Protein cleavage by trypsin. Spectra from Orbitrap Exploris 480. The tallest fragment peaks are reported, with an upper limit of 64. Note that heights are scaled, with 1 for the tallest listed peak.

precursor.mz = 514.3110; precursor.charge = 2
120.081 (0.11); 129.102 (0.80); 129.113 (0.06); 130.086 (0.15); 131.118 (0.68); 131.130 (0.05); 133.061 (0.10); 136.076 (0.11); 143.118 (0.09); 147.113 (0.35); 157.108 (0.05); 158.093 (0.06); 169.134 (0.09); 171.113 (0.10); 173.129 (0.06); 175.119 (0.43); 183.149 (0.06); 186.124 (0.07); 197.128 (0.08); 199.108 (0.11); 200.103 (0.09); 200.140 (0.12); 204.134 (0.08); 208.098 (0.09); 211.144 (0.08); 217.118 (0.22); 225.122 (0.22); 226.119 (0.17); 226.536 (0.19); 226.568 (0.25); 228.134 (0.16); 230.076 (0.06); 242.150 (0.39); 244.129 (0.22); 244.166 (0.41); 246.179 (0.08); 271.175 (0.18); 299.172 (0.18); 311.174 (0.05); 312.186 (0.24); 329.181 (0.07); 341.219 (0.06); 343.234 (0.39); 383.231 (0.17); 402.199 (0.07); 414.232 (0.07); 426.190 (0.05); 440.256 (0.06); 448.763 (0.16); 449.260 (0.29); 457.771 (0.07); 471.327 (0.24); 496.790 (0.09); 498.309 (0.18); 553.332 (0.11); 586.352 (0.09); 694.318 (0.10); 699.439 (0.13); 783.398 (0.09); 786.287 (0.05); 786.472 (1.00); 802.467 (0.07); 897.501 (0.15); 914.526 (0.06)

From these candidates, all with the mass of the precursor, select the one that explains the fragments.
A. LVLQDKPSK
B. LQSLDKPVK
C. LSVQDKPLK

The answer is B, LQSLDKPVK. b and y ion matches: 3 for A, 11 for B and 3 for C.

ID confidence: 99%
Peak assignments:
  786.472 y7+
  129.102 y1-H2O+
  242.150 b2+
  343.234 y3+
  147.113 y1+
  449.260 y8-NH3++
  471.327 y4+
  225.122 b2-NH3+
  448.763 y8-H2O++
  130.086 y1-NH3+
  897.501 y8-NH3+
  699.439 y6+
  586.352 y5+
  246.179 y2+
  329.181 b3+
  457.771 y8++
  341.219 y6-H2O++
  914.526 y8+
  311.174 b3-H2O+